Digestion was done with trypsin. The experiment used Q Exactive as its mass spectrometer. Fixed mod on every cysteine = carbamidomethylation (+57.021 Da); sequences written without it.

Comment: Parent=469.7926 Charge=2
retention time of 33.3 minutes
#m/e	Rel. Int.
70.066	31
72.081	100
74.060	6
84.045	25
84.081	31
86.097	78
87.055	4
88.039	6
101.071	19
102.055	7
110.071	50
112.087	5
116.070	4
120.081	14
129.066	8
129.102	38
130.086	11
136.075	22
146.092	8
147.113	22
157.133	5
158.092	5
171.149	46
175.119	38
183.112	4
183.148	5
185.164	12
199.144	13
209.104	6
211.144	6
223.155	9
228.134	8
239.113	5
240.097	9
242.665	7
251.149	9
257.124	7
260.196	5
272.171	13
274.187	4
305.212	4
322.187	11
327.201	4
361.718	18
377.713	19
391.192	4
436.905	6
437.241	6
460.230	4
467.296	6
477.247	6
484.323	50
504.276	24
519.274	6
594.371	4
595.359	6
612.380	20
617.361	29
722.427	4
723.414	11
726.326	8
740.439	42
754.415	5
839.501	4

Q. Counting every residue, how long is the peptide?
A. Length: 8 residues.

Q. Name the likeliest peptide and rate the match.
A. {"VVQQPLVR": "high"}

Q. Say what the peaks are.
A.
immonium P 70.066
immonium V 72.081
immonium Q-NH3 84.045
immonium L/I 86.097
immonium Q 101.071
immonium R-NH3 112.087
y1-NH3 158.092
a2 171.149
y1 175.119
int. PL-CO 183.148
b2 199.144
int. PL 211.144
int. VQ 228.134
y4^2 242.665
int. QQ 257.124
y2 274.187
b3 327.201
y4-NH3 467.296
y4 484.323
y5-NH3 595.359
y5 612.380
y6-NH3 723.414
y6 740.439
y7 839.501

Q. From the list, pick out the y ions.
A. y1, y2, y4, y5, y6 and y7.

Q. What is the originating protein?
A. Uncharacterized protein (MEDL_56254, A0A8S3UNA4), residues 357 to 364.